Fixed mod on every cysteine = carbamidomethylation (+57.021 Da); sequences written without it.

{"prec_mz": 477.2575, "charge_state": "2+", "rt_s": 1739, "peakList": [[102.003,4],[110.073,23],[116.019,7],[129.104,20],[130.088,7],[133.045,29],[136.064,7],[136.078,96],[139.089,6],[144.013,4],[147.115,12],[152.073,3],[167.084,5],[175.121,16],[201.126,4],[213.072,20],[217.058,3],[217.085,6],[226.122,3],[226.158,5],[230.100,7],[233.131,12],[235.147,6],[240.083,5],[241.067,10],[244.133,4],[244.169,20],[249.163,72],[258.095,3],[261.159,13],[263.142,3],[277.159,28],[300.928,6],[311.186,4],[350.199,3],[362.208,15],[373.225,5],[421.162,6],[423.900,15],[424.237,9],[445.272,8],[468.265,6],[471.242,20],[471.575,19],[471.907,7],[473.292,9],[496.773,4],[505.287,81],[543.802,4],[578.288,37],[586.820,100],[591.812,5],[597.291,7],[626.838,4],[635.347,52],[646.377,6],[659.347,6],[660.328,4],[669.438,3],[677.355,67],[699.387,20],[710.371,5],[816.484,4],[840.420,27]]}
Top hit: IYVTDTNK (0.99)
Modifications: none
Molecular formula: C42H68N10O15
Precursor error: +14.5 ppm
Intensity explained: 39%
Cleavages seen: 6 of 7
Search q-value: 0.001
Observed mass: 952.500 Da
Order not shown by the fragments: T4-D5
Identified fragments: {"136.08": "Y immonium", "249.16": "a2", "677.36": "y6", "578.29": "y5", "277.16": "b2", "840.42": "y7", "129.10": "y1-18", "362.21": "y3", "261.16": "y2", "147.12": "y1", "130.09": "y1-17", "659.35": "y6-18", "660.33": "y6-17", "244.13": "y2-17"}

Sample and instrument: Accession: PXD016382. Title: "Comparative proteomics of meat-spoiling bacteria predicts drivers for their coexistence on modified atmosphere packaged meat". Sample conditions: material: bacterial cells; medium: meat simulation medium; time: exponential growth phase. Digestion: trypsin. Fragmentation: HCD; instrument: Q Exactive HF-X.